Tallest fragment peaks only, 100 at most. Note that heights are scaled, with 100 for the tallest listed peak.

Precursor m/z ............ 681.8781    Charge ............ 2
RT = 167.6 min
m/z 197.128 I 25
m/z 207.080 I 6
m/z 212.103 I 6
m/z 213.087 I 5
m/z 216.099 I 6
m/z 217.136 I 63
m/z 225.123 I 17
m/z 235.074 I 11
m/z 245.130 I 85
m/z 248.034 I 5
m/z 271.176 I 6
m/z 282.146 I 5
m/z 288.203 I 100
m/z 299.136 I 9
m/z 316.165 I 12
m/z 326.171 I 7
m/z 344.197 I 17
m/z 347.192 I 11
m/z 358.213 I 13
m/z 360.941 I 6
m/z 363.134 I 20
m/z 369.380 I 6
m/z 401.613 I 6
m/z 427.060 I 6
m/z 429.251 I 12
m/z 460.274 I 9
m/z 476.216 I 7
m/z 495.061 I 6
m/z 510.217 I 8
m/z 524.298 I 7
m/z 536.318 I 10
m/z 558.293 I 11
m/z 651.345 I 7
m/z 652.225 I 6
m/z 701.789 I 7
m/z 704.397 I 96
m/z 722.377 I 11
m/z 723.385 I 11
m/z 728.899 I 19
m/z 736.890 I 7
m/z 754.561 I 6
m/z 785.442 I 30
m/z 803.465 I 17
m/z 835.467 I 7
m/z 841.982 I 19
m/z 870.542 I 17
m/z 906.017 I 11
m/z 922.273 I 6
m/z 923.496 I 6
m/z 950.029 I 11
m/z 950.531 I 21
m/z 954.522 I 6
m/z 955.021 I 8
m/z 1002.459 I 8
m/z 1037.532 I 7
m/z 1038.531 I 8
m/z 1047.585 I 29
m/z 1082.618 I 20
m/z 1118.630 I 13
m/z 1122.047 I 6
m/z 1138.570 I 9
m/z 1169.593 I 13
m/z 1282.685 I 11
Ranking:
1) LMAPFVPFIAEK	firm
Modifications: none | Molecular formula: C67H103N13O15S | Intensity explained: 48% | Bond coverage: 7 of 11 | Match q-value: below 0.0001 | Species: Chlorobaculum tepidum | Neutral mass: 1361.742 Da | Order not fixed by the main ion series: L1-M2, P7-F8, A10-K12
Explained peaks: y6 704.397, b2 245.130, a2 217.136, y7-H2O 785.442, y9 1047.585, int VP 197.128, y8 950.531, int PFV 344.197, y7 803.465, int PFI 358.213, y10 1118.630, int PFIA 429.251, b3 316.165, int PFIAE 558.293, y3 347.192, y4 460.274, y9^2 524.298
Further peaks fit a co-eluting peptide: M(ox)SQLLSMRPDLQILDIR (3+, m/z 682.36): b2 235.074, y2 288.203, b3 363.134, b4 476.216, y7 870.542, y9 1082.618

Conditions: Source organism: Chlorobaculum tepidum TLS. Lysis in S-TRAP buffer, TCEP/IAA, S-TRAP digestion, C18 desalting; nanoLC (C18, 45 min gradient for globules, 180 min for cells) on Orbitrap Fusion Lumos, DDA, HCD. Sample details: material: whole cell lysate; time: 20 hours post incubation. Proteolysis: trypsin. Fragmentation was done with HCD.